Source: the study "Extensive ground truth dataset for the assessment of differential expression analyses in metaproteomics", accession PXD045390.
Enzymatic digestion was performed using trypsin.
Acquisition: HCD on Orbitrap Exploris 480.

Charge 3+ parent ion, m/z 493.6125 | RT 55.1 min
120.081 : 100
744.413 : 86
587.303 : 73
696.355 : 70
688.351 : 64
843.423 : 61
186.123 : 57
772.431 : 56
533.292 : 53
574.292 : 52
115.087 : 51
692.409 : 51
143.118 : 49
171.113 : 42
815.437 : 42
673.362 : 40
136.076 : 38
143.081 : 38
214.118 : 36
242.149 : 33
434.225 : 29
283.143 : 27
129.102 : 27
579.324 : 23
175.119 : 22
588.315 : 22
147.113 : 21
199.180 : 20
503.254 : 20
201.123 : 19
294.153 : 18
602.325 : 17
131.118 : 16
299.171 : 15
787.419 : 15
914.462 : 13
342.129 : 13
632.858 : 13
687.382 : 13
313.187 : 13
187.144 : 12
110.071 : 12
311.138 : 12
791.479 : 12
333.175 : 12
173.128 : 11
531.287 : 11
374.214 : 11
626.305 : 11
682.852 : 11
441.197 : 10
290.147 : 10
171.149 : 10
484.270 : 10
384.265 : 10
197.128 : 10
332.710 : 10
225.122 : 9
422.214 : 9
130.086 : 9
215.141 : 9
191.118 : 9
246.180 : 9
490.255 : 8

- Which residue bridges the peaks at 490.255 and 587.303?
  Delta = 97.048; match: proline (P) (residue mass 97.053).

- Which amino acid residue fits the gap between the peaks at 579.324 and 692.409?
  The gap is 113.085, which matches leucine or isoleucine (L/I), residue mass 113.084.

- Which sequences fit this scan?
  KHVVDIVTPDEVK - 99%

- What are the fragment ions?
  110.071 [Imm-H], 129.102 [y1-H2O], 130.086 [y1-NH3], 147.113 [y1], 246.180 [y2], 294.153 [y5++], 490.255 [y4], 579.324 [b5], 587.303 [y5], 688.351 [y6], 692.409 [b6], 787.419 [y7], 791.479 [b7]
Likely interfering peptide: AAFYVTGEK, 2+, precursor 493.25. Ions: 143.081 [b2], 333.175 [y3], 434.225 [y4], 533.292 [y5], 696.355 [y6], 843.423 [y7], 914.462 [y8]